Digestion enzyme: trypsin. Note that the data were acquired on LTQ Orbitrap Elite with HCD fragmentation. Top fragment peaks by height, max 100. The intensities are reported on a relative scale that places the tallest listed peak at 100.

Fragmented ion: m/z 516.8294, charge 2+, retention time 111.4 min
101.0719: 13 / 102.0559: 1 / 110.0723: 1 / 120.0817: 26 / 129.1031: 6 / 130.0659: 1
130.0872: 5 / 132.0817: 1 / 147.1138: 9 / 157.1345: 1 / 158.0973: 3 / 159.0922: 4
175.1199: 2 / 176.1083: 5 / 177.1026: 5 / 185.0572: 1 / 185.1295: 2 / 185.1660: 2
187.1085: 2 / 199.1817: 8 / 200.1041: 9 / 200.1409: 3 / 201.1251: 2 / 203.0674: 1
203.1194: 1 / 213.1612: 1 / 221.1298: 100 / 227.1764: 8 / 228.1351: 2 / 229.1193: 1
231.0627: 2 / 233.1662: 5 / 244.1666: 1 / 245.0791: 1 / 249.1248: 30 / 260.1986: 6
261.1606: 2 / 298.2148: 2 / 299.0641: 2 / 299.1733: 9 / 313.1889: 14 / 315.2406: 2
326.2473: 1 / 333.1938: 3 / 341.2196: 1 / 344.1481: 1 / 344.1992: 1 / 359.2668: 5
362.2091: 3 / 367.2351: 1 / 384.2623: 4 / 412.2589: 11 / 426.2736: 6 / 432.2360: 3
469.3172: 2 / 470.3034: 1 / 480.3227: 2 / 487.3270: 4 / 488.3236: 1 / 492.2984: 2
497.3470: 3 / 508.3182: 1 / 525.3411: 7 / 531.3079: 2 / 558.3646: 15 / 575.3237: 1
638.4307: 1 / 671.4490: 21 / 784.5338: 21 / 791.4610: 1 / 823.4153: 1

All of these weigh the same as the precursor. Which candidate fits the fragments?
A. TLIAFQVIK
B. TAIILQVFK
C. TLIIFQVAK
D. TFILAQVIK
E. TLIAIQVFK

D, namely TFILAQVIK.

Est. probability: 99%
Peak assignments: 101.07: immonium Q | 120.08: immonium F | 129.10: y1-H2O | 130.09: y1-NH3 | 147.11: y1 | 157.13: int(LA-CO) | 185.13: int(LA) | 185.17: int(VI-CO) | 199.18: int(IL-CO) | 200.10: int(AQ) | 200.14: int(QV-CO) | 213.16: int(VI) | 221.13: a2 | 227.18: int(IL) | 228.14: int(QV) | 233.17: int(FI-CO) | 244.17: y4++ | 249.12: b2 | 260.20: y2 | 261.16: int(FI) | 298.21: int(ILA) | 299.17: int(AQV) | 313.19: int(LAQ) | 341.22: int(QVI) | 344.20: b3-H2O | 359.27: y3 | 362.21: b3 | 412.26: int(LAQV) | 426.27: int(ILAQ) | 469.32: y4-H2O | 470.30: y4-NH3 | 487.33: y4 | 508.32: parent-NH3++ | 558.36: y5 | 671.45: y6 | 784.53: y7